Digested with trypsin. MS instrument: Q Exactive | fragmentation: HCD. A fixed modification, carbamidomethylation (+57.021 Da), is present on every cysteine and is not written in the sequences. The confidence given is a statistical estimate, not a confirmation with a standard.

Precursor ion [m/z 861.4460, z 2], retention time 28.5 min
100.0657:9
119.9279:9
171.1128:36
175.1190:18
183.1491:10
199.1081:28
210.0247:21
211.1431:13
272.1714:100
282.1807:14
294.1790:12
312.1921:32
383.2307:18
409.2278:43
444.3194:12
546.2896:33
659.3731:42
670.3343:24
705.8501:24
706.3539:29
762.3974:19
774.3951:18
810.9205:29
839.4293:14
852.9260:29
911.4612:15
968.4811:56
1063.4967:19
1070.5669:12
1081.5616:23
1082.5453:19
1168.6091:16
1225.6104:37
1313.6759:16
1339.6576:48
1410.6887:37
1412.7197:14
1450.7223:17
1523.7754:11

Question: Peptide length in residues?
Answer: Residue count: 16.

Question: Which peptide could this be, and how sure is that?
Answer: TPIANGSLGHDIHHPR, secure

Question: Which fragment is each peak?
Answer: {"175.12": "y1", "272.17": "y2", "409.23": "y3", "546.29": "y4", "659.37": "y5", "774.40": "y6", "911.46": "y7", "968.48": "y8", "1081.56": "y9", "1168.61": "y10", "1225.61": "y11", "1339.66": "y12", "670.33": "y12^2", "1410.69": "y13", "705.85": "y13^2", "1523.78": "y14", "762.40": "y14^2", "810.92": "y15^2", "199.11": "b2", "312.19": "b3", "383.23": "b4", "1313.68": "b13", "1450.72": "b14", "294.18": "b3-H2O", "171.11": "a2", "852.93": "prec-NH3^2", "183.15": "internal PI-CO", "211.14": "internal PI", "282.18": "internal PIA", "706.35": "y13^2+i"}

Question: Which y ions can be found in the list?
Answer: y1, y2, y3, y4, y5, y6, y7, y8, y9, y10, y11, y12, y13, y14 and y15.

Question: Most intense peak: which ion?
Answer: m/z 272.1714 is assigned as y2, that is, the last 2 residues (PR), charge 1+.